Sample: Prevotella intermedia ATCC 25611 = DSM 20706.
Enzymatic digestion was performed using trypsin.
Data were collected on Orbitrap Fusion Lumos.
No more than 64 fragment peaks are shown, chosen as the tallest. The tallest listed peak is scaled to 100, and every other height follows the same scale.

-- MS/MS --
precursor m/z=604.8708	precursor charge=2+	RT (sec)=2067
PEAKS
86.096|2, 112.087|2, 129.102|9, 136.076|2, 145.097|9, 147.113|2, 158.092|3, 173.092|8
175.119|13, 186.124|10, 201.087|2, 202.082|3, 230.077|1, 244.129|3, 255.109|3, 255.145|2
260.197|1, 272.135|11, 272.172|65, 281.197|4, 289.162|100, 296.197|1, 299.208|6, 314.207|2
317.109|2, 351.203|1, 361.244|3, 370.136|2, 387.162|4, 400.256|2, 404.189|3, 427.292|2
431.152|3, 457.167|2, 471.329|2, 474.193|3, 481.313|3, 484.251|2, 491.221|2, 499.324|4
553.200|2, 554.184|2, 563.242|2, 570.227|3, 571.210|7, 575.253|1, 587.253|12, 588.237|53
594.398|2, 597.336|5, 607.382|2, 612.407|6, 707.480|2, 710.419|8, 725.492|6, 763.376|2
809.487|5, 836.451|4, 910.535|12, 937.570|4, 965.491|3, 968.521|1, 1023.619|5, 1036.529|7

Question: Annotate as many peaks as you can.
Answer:
86.096  imm. L/I
112.087  imm. R-NH3
158.092  y1-NH3
175.119  y1
186.124  b2
255.145  y2-NH3
272.172  y2
281.197  b3-H2O
296.197  int ITV-H2O
299.208  b3
314.207  int ITV
400.256  b4
427.292  int ITVI
471.329  a5
481.313  b5-H2O
484.251  y4
499.324  b5
594.398  b6-H2O
597.336  y5
612.407  b6
707.480  b7-H2O
710.419  y6
725.492  b7
809.487  y7
910.535  y8
937.570  b9
1023.619  y9

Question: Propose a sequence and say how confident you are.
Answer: GKITVILPDPR
Match probability: 99%
Probable co-eluting peptide: TAAENDFVTLK/2 at m/z 604.81, with y1 147.113, b2 173.092, b3 244.129, y2 260.197, y3 361.244, y5 607.382, y7 836.451, y8 965.491, y9 1036.529